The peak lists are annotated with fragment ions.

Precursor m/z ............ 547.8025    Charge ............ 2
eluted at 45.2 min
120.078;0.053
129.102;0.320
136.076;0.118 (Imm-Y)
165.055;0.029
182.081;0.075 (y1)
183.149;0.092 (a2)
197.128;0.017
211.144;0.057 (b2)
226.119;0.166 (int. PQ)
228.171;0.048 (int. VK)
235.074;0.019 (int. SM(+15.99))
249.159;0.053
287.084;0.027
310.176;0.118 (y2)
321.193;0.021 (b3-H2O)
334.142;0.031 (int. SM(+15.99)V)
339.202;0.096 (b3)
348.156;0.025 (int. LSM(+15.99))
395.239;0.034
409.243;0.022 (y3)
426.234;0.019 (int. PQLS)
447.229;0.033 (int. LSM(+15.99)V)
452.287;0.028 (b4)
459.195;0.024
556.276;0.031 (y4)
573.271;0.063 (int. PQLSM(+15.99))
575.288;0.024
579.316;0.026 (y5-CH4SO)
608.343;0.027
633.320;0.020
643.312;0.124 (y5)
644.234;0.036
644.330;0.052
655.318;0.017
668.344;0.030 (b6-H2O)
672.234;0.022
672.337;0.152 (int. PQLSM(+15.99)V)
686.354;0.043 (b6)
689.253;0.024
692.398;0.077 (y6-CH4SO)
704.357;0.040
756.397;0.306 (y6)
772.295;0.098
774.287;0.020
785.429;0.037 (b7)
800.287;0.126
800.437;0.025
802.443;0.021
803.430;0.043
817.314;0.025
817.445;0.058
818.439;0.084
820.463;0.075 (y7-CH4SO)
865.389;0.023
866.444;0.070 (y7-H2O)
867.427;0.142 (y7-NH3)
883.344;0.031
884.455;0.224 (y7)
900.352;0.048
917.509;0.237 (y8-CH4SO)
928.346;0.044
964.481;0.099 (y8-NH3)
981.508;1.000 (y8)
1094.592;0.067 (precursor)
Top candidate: LPQLSM(+15.99)VKY (prob. 99%)
Mods: oxidation on M6
Elemental formula: C50H83N11O14S
Bonds covered: 8 of 8
Species: Homo sapiens
Neutral mass: 1093.590 Da

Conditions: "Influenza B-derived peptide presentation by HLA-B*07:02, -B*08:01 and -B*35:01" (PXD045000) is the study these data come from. The sample under study is from Homo sapiens. Conditions of this sample: strain: C1R.B*35:01; material: B-lymphoblastoid cells; genotype: transfected with HLA-B*35:01; treatment: uninfected; extract: HLA class I peptides immunopurified with W6/32 antibody; fraction: pool 3. No protease was added before measurement. Instrument: Q Exactive.